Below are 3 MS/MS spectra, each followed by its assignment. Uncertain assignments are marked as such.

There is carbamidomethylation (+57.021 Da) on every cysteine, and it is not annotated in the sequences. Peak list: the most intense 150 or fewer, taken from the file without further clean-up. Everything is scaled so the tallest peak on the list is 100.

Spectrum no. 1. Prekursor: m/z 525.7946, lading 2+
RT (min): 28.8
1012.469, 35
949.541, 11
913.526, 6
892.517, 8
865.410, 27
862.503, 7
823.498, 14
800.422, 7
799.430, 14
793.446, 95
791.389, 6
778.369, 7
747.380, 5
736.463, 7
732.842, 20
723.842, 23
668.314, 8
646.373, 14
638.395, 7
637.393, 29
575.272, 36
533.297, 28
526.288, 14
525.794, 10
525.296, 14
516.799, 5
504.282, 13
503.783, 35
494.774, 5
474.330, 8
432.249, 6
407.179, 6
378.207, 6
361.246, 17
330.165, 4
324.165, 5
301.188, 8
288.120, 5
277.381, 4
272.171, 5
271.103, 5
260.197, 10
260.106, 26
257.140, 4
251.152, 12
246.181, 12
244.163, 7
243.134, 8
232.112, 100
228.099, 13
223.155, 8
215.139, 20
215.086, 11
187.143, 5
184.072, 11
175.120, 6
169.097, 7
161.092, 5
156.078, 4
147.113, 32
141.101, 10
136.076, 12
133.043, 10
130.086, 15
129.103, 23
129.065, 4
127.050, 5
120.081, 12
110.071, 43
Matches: {"TS(-18.01)GSVYITLK": "toss-up, 40%", "T(-18.01)SGSVYITLK": "long shot, 25%", "TSGS(-18.01)VYITLK": "long shot, 20%"}
Assigned peaks, assuming the first: 147.113 (y1) | 637.393 (y5) | 129.103 (y1-H2O) | 361.246 (y3) | 130.086 (y1-NH3) | 823.498 (y7) | 228.099 (b3) | 136.076 (imm Y) | 949.541 (y9) | 525.794 (p++) | 260.197 (y2) | 474.330 (y4) | 862.503 (y8-H2O) | 736.463 (y6) | 638.395 (y5 isotope) | 791.389 (b8) | 432.249 (y8-NH3++)

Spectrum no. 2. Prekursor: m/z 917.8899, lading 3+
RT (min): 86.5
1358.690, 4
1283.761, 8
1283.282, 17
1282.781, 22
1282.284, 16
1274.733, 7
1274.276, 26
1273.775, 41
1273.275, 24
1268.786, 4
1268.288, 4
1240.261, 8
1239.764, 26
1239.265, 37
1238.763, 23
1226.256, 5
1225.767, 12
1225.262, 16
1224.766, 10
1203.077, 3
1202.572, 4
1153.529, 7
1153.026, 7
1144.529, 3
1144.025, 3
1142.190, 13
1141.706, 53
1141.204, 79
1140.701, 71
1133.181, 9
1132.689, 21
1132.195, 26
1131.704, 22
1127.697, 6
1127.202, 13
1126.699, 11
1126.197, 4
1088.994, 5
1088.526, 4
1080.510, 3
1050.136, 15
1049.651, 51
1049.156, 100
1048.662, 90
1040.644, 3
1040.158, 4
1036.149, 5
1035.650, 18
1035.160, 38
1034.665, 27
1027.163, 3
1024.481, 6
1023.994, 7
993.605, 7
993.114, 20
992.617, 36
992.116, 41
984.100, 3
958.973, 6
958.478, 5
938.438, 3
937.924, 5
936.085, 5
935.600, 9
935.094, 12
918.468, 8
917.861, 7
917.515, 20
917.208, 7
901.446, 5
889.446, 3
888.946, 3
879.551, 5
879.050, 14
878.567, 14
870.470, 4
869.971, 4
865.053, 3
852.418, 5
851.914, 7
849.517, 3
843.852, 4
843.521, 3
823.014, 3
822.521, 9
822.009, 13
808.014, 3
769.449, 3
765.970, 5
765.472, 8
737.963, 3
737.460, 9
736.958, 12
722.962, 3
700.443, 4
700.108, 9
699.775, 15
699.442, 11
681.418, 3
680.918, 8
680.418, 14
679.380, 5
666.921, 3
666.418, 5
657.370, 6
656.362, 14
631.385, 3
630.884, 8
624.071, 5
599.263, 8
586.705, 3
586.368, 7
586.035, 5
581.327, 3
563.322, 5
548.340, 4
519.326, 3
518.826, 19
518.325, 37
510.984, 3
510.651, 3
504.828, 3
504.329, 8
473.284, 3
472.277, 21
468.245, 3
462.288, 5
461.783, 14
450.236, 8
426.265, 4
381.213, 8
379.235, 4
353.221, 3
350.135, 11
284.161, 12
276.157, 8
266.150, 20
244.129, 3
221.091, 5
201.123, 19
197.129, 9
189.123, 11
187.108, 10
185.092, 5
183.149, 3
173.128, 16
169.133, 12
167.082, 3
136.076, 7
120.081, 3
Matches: {"RRPLSQLALPQVLGLILNLPSPVSLG": "near certain, 99%"}
PTMs: none
Explained intensity: 67%
Assigned peaks: 1049.156 (b19++ isotope) | 1048.662 (b19++) | 1141.204 (b21++ isotope) | 1140.701 (b21++) | 1141.706 (b21++ 2nd isotope) | 1049.651 (b19++ 2nd isotope) | 992.116 (b18++) | 1273.775 (b24-H2O++ isotope) | 518.325 (b9++) | 1239.265 (b23++ isotope) | 992.617 (b18++ isotope) | 1239.764 (b23++ 2nd isotope) | 1132.195 (b21-H2O++ isotope) | 1274.276 (b24-H2O++ 2nd isotope) | 1273.275 (b24-H2O++) | 1238.763 (b23++) | 1282.781 (b24++ isotope) | 1131.704 (b21-H2O++) | 472.277 (y5) | 1132.689 (b21-H2O++ 2nd isotope) | 993.114 (b18++ 2nd isotope) | 266.150 (int(SPV-H2O)) | 201.123 (int(LS)) | 518.826 (b9++ isotope) | 1283.282 (b24++ 2nd isotope) | 1282.284 (b24++) | 173.128 (int(LS-CO)) | 680.418 (b12++) | 656.362 (y7) | 461.783 (b8++) | 822.009 (b15++) | 284.161 (int(SPV)) | 736.958 (b13++) | 935.094 (b17++) | 169.133 (int(PV-CO)) | 189.123 (y2) | 187.108 (int(VS)) | 935.600 (b17++ isotope) | 197.129 (int(PV)) | 1133.181 (b21-H2O++ 3rd isotope) | 737.460 (b13++ isotope) | 381.213 (int(PSPV)) | 630.884 (b11++) | 765.472 (b14++) | 276.157 (y3) | 680.918 (b12++ isotope) | 1240.261 (b23++ 3rd isotope) | 657.370 (y7 isotope) | 462.288 (b8++ isotope) | 185.092 (int(PS)) | 765.970 (b14++ isotope) | 1040.158 (b19-NH3++) | 426.265 (b7++) | 468.245 (int(PSPVS)) | 631.385 (b11++ isotope) | 581.327 (int(PSPVSL)) | 519.326 (b9++ 2nd isotope) | 167.082 (int(PS-H2O)) | 769.449 (y8) | 737.963 (b13++ 2nd isotope) | 473.284 (y5 isotope) | 681.418 (b12++ 2nd isotope)

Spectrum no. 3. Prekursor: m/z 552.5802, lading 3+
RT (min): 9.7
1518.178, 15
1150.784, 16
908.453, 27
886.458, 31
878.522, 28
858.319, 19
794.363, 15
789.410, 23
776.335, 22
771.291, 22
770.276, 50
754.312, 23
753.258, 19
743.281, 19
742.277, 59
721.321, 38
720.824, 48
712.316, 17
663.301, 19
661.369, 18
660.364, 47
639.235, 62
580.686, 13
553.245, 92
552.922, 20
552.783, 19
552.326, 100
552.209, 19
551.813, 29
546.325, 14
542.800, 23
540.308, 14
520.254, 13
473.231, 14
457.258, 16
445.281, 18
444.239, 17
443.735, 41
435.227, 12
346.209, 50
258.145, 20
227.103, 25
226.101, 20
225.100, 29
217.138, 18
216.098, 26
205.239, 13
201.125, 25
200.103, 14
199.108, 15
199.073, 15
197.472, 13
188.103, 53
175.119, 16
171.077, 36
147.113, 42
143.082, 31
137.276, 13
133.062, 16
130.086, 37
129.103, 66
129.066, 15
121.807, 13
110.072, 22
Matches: {"NTDQASMPENTVAQK with a sodium ion in place of a proton (+21.982 Da) (unlocalised)": "very likely, 90%"}
Assigned peaks: 129.103 (y1-H2O) | 639.235 (b6) | 742.277 (a7) | 188.103 (a2) | 770.276 (b7) | 346.209 (y3) | 720.824 (y13++) | 660.364 (y6) | 147.113 (y1) | 443.735 (y8++) | 721.321 (y13++ isotope) | 130.086 (y1-NH3) | 886.458 (y8) | 216.098 (b2) | 201.125 (int(TV)) | 227.103 (int(PE)) | 789.410 (y7) | 258.145 (y2-NH3) | 743.281 (a7 isotope) | 661.369 (y6 isotope) | 445.281 (y4) | 712.316 (y13-NH3++) | 444.239 (y8++ isotope) | 199.073 (b2-NH3) | 199.108 (int(PE-CO)) | 200.103 (int(QA)) | 546.325 (y5)

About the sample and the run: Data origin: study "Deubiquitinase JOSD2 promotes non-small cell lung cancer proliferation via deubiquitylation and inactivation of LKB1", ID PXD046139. The sample was taken from Homo sapiens. Conditions of this sample: material: cell lysate affinity pull-down. Protease: trypsin. Fragmentation: HCD; instrument: Q Exactive Plus.